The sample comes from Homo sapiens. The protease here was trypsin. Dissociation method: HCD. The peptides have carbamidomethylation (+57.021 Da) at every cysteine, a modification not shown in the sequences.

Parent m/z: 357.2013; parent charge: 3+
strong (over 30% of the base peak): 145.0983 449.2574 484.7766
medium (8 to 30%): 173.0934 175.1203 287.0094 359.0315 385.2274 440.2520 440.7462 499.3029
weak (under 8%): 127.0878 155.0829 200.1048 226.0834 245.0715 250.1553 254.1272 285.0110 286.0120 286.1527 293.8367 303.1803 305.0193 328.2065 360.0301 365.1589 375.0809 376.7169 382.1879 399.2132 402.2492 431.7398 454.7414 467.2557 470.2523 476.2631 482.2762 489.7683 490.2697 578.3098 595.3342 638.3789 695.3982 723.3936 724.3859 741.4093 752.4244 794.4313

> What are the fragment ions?
* 175.12 = y1
* 303.18 = y2
* 402.25 = y3
* 499.30 = y4
* 250.16 = y4(2+)
* 328.21 = y5(2+)
* 385.23 = y6(2+)
* 449.26 = y7(2+)
* 484.78 = y8(2+)
* 173.09 = b2
* 286.15 = b5(2+)
* 482.28 = y4-NH3
* 638.38 = y5-NH3
* 752.42 = y6-NH3
* 376.72 = y6-NH3(2+)
* 440.75 = y7-NH3(2+)
* 476.26 = y8-NH3(2+)
* 155.08 = b2-H2O
* 145.10 = a2
* 200.10 = internal AQ
* 399.21 = internal QNR
* 470.25 = internal AQNR

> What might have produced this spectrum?
TAQNRPVQR
Estimated confidence: very strong

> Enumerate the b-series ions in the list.
b2 and b5.

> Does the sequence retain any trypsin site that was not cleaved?
None.

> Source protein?
Homeobox protein PKNOX1 (PKNOX1, P55347), residues 336 to 344.

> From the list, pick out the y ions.
y1, y2, y3, y4, y5, y6, y7 and y8.